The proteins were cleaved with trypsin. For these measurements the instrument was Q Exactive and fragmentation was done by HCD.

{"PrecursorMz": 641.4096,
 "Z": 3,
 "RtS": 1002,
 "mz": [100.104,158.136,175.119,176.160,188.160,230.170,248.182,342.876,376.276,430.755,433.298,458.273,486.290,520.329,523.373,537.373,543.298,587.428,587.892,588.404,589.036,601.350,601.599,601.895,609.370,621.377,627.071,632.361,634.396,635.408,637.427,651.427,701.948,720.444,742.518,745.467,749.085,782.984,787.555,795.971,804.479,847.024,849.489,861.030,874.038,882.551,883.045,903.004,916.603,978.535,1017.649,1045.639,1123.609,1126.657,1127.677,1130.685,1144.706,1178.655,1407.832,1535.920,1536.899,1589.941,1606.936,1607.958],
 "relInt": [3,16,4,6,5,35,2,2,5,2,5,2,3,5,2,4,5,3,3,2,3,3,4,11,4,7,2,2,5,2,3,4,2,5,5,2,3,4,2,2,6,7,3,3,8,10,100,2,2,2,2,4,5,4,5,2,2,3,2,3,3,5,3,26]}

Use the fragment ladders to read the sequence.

Neutral mass 1921.207 Da (precursor m/z 641.4096, 3+).

y ions in order from the C-terminus, measured from water plus a proton (19.018):
y1 376.276: +357.258 = K(+229.16)
y2 433.298: +57.022 = G
y3 520.329: +87.031 = S
y4 621.377: +101.048 = T
y5 720.444: +99.067 = V
y6 849.489: +129.045 = E
y7 978.535: +129.046 = E
From the final y ion to the whole peptide (MH+): 943.68 = possibly K(+229.16) + K(+229.16), after taking off the terminal +229.16

Reading, N- to C-terminus: [943.68 Da]EEVTSGK(tmt) (unresolved stretches are given as masses).

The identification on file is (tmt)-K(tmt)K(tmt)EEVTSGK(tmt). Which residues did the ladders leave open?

Gap 943.68 -> (tmt)-K(tmt)K(tmt) (943.679)
Whole peptide: calculated 1921.202 Da, measured 1921.207.

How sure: very high, 99%
Peak annotations: 230.170: whole tag, 601.895: b4 2+, 621.377: y4, 720.444: y5, 433.298: y2, 376.276: y1, 520.329: y3, 651.427: b5 2+, 537.373: b3 2+, 849.489: y6, 587.428: b1, 978.535: y7, 635.408: parent-H2O 3+, 701.948: b6 2+, 745.467: b7 2+